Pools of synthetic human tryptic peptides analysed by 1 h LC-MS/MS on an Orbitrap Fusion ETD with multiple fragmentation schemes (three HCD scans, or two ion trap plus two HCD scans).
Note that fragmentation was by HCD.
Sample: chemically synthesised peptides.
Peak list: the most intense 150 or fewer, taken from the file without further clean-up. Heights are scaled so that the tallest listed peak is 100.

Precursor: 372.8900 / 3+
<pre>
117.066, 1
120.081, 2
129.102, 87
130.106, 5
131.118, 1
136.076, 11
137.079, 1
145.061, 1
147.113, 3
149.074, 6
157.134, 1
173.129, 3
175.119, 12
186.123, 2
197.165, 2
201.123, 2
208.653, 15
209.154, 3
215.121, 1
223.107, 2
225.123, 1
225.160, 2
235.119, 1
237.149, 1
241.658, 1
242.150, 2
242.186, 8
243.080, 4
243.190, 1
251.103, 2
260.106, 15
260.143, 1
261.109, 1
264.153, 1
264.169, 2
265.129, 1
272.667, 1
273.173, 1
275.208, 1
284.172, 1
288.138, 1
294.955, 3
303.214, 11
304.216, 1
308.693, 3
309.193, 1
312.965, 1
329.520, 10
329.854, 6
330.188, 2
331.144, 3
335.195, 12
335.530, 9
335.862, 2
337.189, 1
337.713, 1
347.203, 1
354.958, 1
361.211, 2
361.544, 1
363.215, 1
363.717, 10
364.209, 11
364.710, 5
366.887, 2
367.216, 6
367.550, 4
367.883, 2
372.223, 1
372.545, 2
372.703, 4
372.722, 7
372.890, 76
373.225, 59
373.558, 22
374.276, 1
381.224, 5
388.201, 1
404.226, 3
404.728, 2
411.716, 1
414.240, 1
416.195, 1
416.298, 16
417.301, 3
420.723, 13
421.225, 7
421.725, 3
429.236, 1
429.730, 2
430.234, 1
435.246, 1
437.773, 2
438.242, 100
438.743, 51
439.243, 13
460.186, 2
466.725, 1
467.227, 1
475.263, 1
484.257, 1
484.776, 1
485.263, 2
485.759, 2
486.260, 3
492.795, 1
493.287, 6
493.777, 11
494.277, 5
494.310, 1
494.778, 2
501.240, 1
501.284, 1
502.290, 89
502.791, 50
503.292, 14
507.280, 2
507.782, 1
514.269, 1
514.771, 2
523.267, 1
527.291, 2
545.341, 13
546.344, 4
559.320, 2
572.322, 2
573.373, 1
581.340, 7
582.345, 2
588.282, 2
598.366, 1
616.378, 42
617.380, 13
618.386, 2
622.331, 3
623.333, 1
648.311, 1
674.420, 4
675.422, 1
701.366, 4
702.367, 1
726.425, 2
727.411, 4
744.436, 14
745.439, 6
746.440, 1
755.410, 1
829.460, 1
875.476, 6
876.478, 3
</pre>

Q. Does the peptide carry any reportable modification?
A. No reportable modification.

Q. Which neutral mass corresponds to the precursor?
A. 1115.648 Da, obtained as 3 × (m/z − 1.00728).

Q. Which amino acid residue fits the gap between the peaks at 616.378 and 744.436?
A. The two peaks differ by 128.058; this matches glutamine (Q), residue mass 128.059.

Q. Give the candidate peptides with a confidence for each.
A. LKMQAEIKR
Reliability: 99%

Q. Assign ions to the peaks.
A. y1 at 175.119; y3^2+ at 208.653; y3^2+ isotope at 209.154; b2-17 at 225.160; b2 at 242.186; b2 isotope at 243.190; internal MQ at 260.106; internal KM at 260.143; internal MQ isotope at 261.109; y4-18^2+ at 264.169; y4^2+ at 273.173; y2 at 303.214; y2 isotope at 304.216; y5^2+ at 308.693; y5^2+ isotope at 309.193; internal MQA at 331.144; y8^3+ at 335.195; y8^3+ isotope at 335.530; y8^3+ 2nd isotope at 335.862; y6-18^2+ at 363.717; y6-17^2+ at 364.209; y6-17^2+ isotope at 364.710; precursor-18^3+ at 366.887; precursor-17^3+ at 367.216; precursor-17^3+ isotope at 367.550; precursor-17^3+ 2nd isotope at 367.883; precursor^3+ at 372.890; precursor^3+ isotope at 373.225; precursor^3+ 2nd isotope at 373.558; internal KMQ at 388.201; y3 at 416.298; y3 isotope at 417.301; y7-18^2+ at 429.236; y7-17^2+ at 429.730; y7-17^2+ isotope at 430.234; y7^2+ at 438.242; y7^2+ isotope at 438.743; y7^2+ 2nd isotope at 439.243; internal MQAE at 460.186; b4-17 at 484.257; y8-18^2+ at 493.287; y8-17^2+ at 493.777; y8-17^2+ isotope at 494.277; y8-17^2+ 2nd isotope at 494.778; b4 at 501.284; y8^2+ at 502.290; y8^2+ isotope at 502.791; y8^2+ 2nd isotope at 503.292; y4 at 545.341; y4 isotope at 546.344; b5 at 572.322; y5-18 at 598.366; y5 at 616.378; y5 isotope at 617.380; y5 2nd isotope at 618.386; b6 at 701.366; b6 isotope at 702.367; y6-18 at 726.425; y6-17 at 727.411; y6 at 744.436; y6 isotope at 745.439; y6 2nd isotope at 746.440; y7 at 875.476; y7 isotope at 876.478